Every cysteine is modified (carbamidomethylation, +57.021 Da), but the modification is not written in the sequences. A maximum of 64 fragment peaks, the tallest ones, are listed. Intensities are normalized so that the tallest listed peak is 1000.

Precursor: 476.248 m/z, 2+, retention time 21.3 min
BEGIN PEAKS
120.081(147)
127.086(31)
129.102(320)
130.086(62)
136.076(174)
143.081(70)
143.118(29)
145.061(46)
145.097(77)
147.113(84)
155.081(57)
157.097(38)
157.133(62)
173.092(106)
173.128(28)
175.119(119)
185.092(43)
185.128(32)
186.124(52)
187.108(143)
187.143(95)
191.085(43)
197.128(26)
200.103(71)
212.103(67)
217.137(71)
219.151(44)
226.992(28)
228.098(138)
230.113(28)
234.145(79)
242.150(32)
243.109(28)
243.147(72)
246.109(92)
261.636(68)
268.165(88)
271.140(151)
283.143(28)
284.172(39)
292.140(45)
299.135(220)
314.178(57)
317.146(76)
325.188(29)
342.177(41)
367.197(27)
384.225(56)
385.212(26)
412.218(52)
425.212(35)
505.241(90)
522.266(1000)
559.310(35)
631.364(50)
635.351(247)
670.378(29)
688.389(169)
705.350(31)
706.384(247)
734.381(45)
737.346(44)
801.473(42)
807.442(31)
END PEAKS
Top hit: SGTALPSYR, probability 99%
Share of listed intensity explained: 55% | Bond coverage: 6 of 8 | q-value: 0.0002 | Species: Homo sapiens | Order taken from the database: S1-G2, S7-Y8
Annotated peaks:
136.076: imm Y
145.061: b2
145.097: internal TA-28
155.081: internal TA-18
157.097: internal PS-28
157.133: internal AL-28
173.092: internal TA
175.119: y1
185.092: internal PS
185.128: internal AL
212.103: internal GTA-18
228.098: b3-18
230.113: internal GTA
246.109: b3
261.636: y4(2+)
299.135: b4-18
317.146: b4
412.218: b5-18
425.212: y3
505.241: y4-17
522.266: y4
635.351: y5
706.384: y6
807.442: y7

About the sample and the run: The sample material stems from Homo sapiens. The proteins underwent trypsin digestion. Instrument used: Orbitrap Exploris 480. Fragmentation used: HCD.